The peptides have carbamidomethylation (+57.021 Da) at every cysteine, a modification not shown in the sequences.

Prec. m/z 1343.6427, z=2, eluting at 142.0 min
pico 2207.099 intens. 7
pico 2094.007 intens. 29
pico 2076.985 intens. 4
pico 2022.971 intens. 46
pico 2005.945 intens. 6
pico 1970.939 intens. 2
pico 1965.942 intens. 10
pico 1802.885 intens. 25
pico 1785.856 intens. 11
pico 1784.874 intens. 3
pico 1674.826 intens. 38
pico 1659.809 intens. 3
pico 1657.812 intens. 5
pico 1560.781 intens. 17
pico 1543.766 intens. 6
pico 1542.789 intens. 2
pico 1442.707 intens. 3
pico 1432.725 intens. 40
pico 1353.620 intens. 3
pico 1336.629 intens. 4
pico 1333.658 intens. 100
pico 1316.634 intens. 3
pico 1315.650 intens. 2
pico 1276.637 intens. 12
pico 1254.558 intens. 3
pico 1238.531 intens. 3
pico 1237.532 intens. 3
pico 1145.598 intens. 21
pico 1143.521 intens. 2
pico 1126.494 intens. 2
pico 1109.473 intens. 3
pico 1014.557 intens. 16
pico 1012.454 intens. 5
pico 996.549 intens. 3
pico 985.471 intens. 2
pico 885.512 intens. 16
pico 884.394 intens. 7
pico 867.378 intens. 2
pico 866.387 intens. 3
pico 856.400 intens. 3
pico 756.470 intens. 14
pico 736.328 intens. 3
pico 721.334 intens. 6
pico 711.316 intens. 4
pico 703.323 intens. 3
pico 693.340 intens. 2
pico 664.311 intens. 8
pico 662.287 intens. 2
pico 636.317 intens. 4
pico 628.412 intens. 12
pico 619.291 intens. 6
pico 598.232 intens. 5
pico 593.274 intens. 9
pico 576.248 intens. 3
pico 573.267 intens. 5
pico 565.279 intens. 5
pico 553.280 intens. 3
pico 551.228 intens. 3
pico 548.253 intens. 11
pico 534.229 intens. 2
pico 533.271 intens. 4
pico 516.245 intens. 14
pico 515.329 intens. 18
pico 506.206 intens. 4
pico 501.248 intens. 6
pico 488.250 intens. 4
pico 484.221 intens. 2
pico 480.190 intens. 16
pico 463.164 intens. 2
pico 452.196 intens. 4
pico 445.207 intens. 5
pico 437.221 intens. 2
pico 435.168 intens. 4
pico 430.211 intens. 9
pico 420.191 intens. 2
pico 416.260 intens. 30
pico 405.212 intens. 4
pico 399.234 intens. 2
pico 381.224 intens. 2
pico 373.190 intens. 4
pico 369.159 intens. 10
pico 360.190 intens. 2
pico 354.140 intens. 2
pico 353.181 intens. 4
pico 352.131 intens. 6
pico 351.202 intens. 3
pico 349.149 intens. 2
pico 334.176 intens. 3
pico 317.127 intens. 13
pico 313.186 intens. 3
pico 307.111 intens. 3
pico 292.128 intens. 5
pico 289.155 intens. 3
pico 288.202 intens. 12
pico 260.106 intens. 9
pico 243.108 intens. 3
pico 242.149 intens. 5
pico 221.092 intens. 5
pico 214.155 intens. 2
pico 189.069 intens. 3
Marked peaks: GM internal (189.069), QL-CO internal (214.155), b2 (221.092), QL internal (242.149), QN internal (243.108), MQ internal (260.106), y2 (288.202), YQ internal (292.128), QLA internal (313.186), GMQ internal (317.127), GYQ internal (349.149), b3 (352.131), MQL internal (373.190), y3-NH3 (399.234), LAGY internal (405.212), y3 (416.260), GMQL internal (430.211), a4 (452.196), b4-NH3 (463.164), b4 (480.190), y4 (515.329), YQNQ internal (534.229), a5 (565.279), b5-NH3 (576.248), b5 (593.274), y5 (628.412), a6 (636.317), b6 (664.311), a7 (693.340), b7-H2O (703.323), b7 (721.334), y6 (756.470), a8 (856.400), b8-H2O (866.387), b8 (884.394), y7 (885.512), y8-H2O (996.549), b9 (1012.454), y8 (1014.557), b10-NH3 (1109.473), b10 (1126.494), y9 (1145.598), b11-NH3 (1237.532), b11-NH3+i (1238.531), b11 (1254.558), y10 (1276.637), y11-H2O (1315.650), y11-NH3 (1316.634), y11 (1333.658), b12 (1353.620), y12 (1432.725), y13-NH3 (1543.766), y13 (1560.781), y14-NH3 (1657.812), y14 (1674.826), y15-H2O (1784.874), y15-NH3 (1785.856), y15 (1802.885), y16 (1965.942), y17-NH3 (2005.945), y17 (2022.971), y18-NH3 (2076.985), y18 (2094.007), y19 (2207.099)
Candidate sequences:
  YGMQLAGYQNQVGMMEEQLVQLR: confident
Modified residues: none
Elemental formula: C115H184N32O36S3
Precursor mass error: -0.2 ppm
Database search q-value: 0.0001
From protein: Keratin, type I cytoskeletal 13-like (LOC115575999, A0A671WEC4)
Location: 350-372
Taxon: Sparus aurata

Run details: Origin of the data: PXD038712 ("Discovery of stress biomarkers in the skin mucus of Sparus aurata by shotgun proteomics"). The biological material was derived from Sparus aurata. Digestion protease: trypsin. What were the spectra measured on? Q Exactive.